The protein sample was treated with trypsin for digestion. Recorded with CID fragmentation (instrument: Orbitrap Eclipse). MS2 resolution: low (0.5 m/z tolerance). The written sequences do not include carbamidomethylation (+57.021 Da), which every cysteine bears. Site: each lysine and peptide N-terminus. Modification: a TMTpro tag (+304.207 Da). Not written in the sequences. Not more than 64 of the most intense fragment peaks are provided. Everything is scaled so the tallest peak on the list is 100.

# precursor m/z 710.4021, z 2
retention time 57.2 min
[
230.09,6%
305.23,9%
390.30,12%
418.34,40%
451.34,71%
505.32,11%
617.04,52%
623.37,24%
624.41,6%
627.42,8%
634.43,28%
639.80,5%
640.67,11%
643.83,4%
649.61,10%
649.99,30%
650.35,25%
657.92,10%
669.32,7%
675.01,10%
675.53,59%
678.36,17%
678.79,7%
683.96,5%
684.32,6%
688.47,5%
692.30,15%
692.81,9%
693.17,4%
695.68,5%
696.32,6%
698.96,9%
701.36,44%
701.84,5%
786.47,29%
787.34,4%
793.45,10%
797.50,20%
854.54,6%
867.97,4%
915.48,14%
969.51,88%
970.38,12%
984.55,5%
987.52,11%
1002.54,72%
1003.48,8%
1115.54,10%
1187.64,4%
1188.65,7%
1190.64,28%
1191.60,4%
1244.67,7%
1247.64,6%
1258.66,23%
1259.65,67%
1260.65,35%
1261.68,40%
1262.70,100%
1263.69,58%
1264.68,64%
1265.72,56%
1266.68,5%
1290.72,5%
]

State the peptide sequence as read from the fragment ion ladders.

The precursor m/z of 710.4021 at charge 2+ translates to a neutral mass of 1418.790 Da.

The y-ion series, read from the C-terminus, with a start of 19.018 (water plus a proton):
y1 451.34: +432.32 = K(+304.21)
y3 623.37: +172.03 = maybe A + T, or D + G; order not shown
y4 786.47: +163.10 = Y
y5 915.48: +129.01 = E
y6 1002.54: +87.06 = S
Difference between MH+ and the last y ion: 417.26 = L/I with the terminal +304.21

Stepping through the b ions from the N-terminus, beginning from a proton (1.007):
b1 418.34: +417.33 = L/I with the terminal +304.21
b2 505.32: +86.98 = S
b3 634.43: +129.11 = E
b4 797.50: +163.07 = Y
b5 854.54: +57.04 = G
b6 969.51: +114.97 = D
From the final b ion to the full peptide (MH+, water subtracted): 432.28 = K(+304.21)

The peptide LSEYGDK is the match, with a theoretical mass of 1418.790 Da. Note that the steps do not separate L from I.

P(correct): 0.99
Ion assignments:
mz,ion
390.30,a1
418.34,b1
451.34,y1
505.32,b2
623.37,y3
624.41,y3 isotope
634.43,b3
701.36,precursor-H2O^2+
786.47,y4
787.34,y4 isotope
797.50,b4
854.54,b5
915.48,y5
969.51,b6
970.38,b6 isotope
984.55,y6-H2O
1002.54,y6
1003.48,y6 isotope